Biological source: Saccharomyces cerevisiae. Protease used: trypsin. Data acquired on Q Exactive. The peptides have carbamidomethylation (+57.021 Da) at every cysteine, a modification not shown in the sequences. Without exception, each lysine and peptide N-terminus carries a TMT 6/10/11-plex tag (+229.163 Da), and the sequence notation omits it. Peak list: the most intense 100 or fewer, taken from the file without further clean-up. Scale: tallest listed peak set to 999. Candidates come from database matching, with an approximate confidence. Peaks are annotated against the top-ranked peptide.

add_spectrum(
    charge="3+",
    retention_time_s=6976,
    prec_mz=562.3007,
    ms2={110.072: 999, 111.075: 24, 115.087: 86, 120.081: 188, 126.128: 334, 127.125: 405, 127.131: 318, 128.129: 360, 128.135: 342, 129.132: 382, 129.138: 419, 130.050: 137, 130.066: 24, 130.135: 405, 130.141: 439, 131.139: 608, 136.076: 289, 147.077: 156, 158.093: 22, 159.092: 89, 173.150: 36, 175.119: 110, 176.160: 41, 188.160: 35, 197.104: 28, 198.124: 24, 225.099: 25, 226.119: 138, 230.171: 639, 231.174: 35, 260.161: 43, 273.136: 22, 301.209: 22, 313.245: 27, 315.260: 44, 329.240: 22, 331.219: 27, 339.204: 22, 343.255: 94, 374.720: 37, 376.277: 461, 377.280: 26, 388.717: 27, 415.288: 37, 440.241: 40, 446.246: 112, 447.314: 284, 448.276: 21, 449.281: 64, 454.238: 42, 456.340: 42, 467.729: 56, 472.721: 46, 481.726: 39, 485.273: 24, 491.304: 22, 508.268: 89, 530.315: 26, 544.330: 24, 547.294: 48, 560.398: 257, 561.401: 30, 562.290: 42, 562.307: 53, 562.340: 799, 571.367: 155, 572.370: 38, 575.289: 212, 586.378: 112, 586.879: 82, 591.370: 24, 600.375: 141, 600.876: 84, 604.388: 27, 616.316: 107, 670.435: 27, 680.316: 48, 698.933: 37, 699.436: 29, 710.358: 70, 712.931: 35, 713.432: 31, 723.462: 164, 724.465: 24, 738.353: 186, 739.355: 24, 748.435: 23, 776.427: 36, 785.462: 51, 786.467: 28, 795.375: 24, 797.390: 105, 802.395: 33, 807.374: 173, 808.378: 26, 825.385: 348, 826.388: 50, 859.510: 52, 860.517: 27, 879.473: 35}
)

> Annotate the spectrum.
- y1, 376.277
- y2, 447.314
- y3, 560.398
- y4, 723.462
- b1, 331.219
- b2, 446.246
- b3, 575.289
- b4, 738.353
- b5, 825.385
- b6²⁺, 481.726
- b5-H2O, 807.374
- b6-H2O²⁺, 472.721
- a3, 547.294
- a4, 710.358
- a5, 797.390
- parent³⁺, 562.307
- internal SH-CO, 197.104
- internal SH, 225.099
- imm. H, 110.072
- imm. Y, 136.076
- whole tag, 230.171
- reporter, 126.128
- reporter, 127.125
- reporter, 127.131
- reporter, 128.129
- reporter, 128.135
- reporter, 129.132
- reporter, 129.138
- reporter, 130.135
- reporter, 130.141
- reporter, 131.139
- imm. H iso1, 111.075
- whole tag iso1, 231.174
- y1 iso1, 377.280
- y3 iso1, 561.401
- y4 iso1, 724.465
- b4 iso1, 739.355
- b5-H2O iso1, 808.378
- b5 iso1, 826.388

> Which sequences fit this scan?
TDEYSHYLAK
Certainty: 99%

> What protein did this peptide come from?
Multifunctional protein URA2 (URA2, P07259), residues 115 to 124.